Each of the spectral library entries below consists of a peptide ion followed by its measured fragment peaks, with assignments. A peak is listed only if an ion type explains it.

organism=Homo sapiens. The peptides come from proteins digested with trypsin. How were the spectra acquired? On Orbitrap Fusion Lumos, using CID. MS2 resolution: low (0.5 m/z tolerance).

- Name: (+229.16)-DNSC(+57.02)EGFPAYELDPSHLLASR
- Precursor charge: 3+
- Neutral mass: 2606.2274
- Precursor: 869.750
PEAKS
440.78 (14.5%) [y8^2]
446.44 (12.2%) [y4]
554.95 (5.2%) [y10^2]
559.52 (8.3%) [y5]
619.55 (6.8%) [y11^2]
689.36 (18.1%) [b4-17]
700.95 (21.0%) [y12^2]
736.44 (5.6%) [y13^2]
785.03 (31.2%) [y14^2]
835.53 (11.7%) [b5]
880.56 (55.3%) [y8]
881.47 (7.0%) [y8 13C]
892.47 (19.5%) [b6]
995.62 (39.5%) [y9]
996.52 (7.3%) [y9 13C]
1021.49 (5.6%) [b7-18]
1024.85 (9.9%) [b16^2]
1039.54 (100.0%) [b7]
1040.56 (9.8%) [b7 13C]
1081.47 (16.5%) [b17^2]
1108.73 (14.0%) [y10]
1132.25 (12.7%) [y20^2]
1138.09 (9.9%) [b18^2]
1207.54 (23.4%) [b9]
1237.69 (9.9%) [y11]
1370.57 (5.4%) [b10]
1471.88 (5.1%) [y13]
1568.87 (13.1%) [y14]
1727.97 (10.4%) [b13]
$$$$
Confidence in the match: confident

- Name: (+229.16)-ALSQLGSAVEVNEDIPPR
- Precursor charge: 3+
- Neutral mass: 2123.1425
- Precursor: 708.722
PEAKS
369.28 (70.7%) [y3]
370.31 (4.0%) [y3 13C]
629.35 (3.6%) [b4]
642.92 (11.5%) [b11^2]
699.91 (10.1%) [b12^2]
742.49 (6.4%) [b5]
764.51 (11.1%) [b13^2]
822.09 (32.9%) [b14^2]
840.57 (5.3%) [y7]
869.72 (9.1%) [b15-18^2 or b7-17]
878.68 (100.0%) [b15^2]
886.69 (6.7%) [b7]
887.74 (2.8%) [b7 13C]
957.60 (7.0%) [b8]
1056.69 (13.7%) [b9]
1068.59 (4.3%) [y9]
1185.77 (5.7%) [b10]
1284.87 (9.9%) [b11]
$$$$
Confidence in the match: confident